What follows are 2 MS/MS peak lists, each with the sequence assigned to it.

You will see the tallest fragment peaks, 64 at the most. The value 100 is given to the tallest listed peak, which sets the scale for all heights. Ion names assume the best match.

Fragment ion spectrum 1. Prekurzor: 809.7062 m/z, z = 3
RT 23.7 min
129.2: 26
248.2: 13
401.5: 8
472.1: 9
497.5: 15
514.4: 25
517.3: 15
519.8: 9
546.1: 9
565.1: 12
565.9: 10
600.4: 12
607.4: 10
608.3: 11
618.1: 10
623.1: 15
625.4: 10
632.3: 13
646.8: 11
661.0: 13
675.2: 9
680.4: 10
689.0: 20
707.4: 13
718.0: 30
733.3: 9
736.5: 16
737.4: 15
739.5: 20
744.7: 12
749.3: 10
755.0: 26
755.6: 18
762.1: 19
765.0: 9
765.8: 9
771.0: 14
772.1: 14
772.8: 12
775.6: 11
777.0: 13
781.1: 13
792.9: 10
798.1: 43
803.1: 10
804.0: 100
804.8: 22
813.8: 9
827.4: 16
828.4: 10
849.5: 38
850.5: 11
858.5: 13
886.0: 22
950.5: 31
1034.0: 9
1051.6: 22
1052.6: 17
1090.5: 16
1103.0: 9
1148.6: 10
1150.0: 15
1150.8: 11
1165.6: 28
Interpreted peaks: 248.2: y2, 607.4: y5, 736.5: y6, 849.5: y7, 950.5: y8, 1051.6: y9, 1165.6: y10, 514.4: b5, 858.5: b8, 689.0: b13^2, 739.5: b14^2, 1090.5: b20^2, 129.2: y1-H2O, 1148.6: y10-NH3, 781.1: b15-H2O^2, 804.0: parent-H2O^3, 850.5: y7 M+1, 1052.6: y9 M+1
Best candidate: KNDGVKESSESTNTTIEDEDTK - 0.99

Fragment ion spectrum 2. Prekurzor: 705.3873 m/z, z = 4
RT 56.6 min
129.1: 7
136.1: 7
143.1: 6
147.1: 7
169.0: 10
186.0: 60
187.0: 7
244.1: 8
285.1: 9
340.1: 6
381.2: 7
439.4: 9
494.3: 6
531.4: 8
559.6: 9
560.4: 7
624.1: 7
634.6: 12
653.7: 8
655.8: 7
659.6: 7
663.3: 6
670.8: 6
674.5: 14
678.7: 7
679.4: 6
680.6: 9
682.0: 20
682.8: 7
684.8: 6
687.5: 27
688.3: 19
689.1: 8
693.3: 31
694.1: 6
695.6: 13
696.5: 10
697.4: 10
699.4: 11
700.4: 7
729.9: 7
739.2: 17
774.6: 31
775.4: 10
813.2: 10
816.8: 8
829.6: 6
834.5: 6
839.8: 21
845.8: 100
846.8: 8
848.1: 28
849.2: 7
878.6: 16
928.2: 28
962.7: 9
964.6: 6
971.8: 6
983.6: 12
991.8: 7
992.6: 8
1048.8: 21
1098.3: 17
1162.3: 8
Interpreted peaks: 147.1: y1, 381.2: y3, 494.3: y4, 834.5: y7, 962.7: y8, 531.4: y9^2, 674.5: y12^2, 739.2: y13^2, 774.6: y14^2, 848.1: y15^2, 928.2: y16^2, 1048.8: y18^2, 1098.3: y19^2, 1162.3: y20^2, 813.2: y21^3, 845.8: y22^3, 878.6: y23^3, 186.0: b2, 285.1: b3, 964.6: b9, 129.1: y1-H2O, 729.9: y13-H2O^2, 169.0: b2-NH3, 136.1: imm Y
Best candidate: ANVPNKVIQC(+57.02)FAETGQVQKIVLYAK - 0.99

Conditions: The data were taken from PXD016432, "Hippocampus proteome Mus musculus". Sample origin: Mus musculus. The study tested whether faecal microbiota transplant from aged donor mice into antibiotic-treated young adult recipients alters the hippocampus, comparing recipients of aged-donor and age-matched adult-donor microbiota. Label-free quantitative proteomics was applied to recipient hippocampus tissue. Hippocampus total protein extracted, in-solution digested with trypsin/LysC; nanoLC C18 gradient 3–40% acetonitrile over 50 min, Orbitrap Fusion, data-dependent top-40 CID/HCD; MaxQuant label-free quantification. Peptides were generated by digestion with trypsin. Instrument: Orbitrap Fusion ETD, HCD. Fragment tolerance: 0.5 m/z.